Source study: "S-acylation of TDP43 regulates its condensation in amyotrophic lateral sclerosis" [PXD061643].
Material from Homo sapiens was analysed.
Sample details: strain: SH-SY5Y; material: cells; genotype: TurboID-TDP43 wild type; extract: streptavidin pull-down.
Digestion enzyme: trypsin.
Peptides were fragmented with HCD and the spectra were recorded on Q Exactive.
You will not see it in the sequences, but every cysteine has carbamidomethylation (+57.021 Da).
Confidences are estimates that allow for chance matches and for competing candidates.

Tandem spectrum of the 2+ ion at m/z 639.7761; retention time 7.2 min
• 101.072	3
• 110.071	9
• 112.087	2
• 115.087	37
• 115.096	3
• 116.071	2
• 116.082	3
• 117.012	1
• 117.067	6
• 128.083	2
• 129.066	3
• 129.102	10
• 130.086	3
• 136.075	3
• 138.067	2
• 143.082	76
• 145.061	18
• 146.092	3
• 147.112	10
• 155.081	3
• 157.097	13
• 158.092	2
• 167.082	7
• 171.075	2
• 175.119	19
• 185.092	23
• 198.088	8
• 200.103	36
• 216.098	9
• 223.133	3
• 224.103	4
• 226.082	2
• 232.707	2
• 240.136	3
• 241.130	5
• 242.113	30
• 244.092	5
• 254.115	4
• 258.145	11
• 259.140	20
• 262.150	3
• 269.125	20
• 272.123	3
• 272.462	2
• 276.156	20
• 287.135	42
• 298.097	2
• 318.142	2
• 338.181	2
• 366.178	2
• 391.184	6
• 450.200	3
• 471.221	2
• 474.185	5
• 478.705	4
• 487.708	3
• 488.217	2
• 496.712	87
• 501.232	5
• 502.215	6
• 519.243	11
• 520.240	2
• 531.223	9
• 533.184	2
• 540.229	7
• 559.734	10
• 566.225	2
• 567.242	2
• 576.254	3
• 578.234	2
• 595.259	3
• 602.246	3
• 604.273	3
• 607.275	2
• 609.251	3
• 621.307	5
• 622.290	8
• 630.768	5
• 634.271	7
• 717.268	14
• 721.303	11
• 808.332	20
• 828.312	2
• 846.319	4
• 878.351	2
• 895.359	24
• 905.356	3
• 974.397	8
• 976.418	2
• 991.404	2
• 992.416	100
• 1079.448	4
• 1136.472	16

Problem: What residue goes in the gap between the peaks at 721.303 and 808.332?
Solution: Delta = 87.029; match: serine (S) (residue mass 87.032).

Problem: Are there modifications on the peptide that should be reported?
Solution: None to report.

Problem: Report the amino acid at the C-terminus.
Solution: Lysine, i.e. K.

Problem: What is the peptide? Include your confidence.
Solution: AAGSPSSSDQDEK - almost certain

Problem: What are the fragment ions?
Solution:
  101.072 immonium Q
  115.087 a2
  117.067 internal-GS-CO
  129.066 internal-AG
  129.102 y1-H2O
  130.086 y1-NH3
  143.082 b2
  145.061 internal-GS
  147.112 y1
  157.097 internal-SP-CO
  167.082 internal-SP-H2O
  185.092 internal-SP
  198.088 internal-AGS-H2O
  200.103 b3
  216.098 internal-AGS
  224.103 internal-GSP-H2O
  242.113 internal-GSP
  244.092 internal-DQ
  254.115 internal-SPS-H2O
  258.145 y2-H2O
  259.140 a4
  269.125 b4-H2O
  272.123 internal-SPS
  276.156 y2
  287.135 b4
  366.178 b5-H2O
  391.184 y3
  471.221 b6
  474.185 internal-PSSSD
  487.708 y9-H2O^2+
  496.712 y9^2+
  501.232 y4-H2O
  502.215 y4-NH3
  519.243 y4
  531.223 y10-H2O^2+
  540.229 y10^2+
  559.734 y11-H2O^2+
  595.259 y12-H2O^2+
  602.246 internal-PSSSDQ
  630.768 precursor-H2O^2+
  634.271 y5
  721.303 y6
  808.332 y7
  895.359 y8
  974.397 y9-H2O
  992.416 y9
  1079.448 y10
  1136.472 y11

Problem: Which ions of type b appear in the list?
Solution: b2, b3, b4 and b6.